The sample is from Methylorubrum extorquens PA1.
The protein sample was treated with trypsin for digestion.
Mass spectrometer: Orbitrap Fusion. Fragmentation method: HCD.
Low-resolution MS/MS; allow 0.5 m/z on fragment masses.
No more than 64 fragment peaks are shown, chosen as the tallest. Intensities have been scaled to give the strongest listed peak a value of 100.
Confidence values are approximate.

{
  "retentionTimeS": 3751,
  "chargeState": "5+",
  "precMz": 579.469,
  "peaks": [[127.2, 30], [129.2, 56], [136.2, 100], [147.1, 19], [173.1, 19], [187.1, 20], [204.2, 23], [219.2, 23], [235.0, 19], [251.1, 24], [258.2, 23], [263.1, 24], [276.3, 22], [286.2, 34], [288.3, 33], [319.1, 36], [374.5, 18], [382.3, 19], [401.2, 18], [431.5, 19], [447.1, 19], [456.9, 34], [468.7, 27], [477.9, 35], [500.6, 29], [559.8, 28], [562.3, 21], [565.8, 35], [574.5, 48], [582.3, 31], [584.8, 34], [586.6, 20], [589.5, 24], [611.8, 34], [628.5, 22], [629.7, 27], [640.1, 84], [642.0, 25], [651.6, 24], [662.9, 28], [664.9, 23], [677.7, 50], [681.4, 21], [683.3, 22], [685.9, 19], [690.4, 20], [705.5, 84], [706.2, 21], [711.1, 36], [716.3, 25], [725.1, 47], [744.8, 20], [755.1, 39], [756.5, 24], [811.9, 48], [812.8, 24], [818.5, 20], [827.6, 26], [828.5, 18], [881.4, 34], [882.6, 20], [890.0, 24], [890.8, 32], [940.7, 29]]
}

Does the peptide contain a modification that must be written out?
No modifications to list.

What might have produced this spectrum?
* TPHDEWDYAGVNVMMLSEQKDKDGK (confidence 99%)

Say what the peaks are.
- imm Y, 136.2
- y11^2, 640.1
- y12^2, 705.5
- y1-H2O, 129.2
- y10^2 or y15^3, 574.5
- y14^2, 811.9
- y13^2, 755.1
- y3, 319.1
- b7, 881.4
- y16^2, 890.0
- y2, 204.2
- y5, 562.3
- b10^2, 586.6
- y6, 690.4
- y7, 818.5
- y2-NH3, 187.1
- y1, 147.1
- y4, 447.1